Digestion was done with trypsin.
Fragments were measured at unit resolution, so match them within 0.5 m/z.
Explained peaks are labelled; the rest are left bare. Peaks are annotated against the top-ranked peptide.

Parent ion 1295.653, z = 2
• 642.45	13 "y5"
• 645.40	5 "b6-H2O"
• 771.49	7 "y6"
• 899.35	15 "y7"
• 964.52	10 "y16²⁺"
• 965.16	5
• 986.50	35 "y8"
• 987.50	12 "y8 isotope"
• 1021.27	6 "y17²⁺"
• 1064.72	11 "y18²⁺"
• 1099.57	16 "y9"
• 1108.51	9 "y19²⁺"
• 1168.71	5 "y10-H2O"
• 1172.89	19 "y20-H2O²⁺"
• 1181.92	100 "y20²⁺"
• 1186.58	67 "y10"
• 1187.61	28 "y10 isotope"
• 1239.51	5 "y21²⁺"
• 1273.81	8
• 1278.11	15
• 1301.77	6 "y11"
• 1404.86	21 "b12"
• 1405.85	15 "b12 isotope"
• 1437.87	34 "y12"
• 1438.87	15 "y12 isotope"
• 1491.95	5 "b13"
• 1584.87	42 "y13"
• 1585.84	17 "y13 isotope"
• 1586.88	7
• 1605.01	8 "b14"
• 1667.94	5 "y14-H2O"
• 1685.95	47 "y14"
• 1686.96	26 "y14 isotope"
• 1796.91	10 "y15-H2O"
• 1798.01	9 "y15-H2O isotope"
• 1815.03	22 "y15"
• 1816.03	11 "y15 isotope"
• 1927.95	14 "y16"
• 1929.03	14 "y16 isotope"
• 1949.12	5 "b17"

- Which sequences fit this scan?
  IDFSSILETFK(+8)DSLSQEQEVTR(+10) - 0.99

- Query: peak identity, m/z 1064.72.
  Ion: y18²⁺. m/z: 1064.72. Corresponds to the last 18 residues (SILETFKDSLSQEQEVTR), charge 2+.

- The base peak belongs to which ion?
  m/z 1181.92: y20²⁺, the last 20 residues (FSSILETFKDSLSQEQEVTR), charge 2+.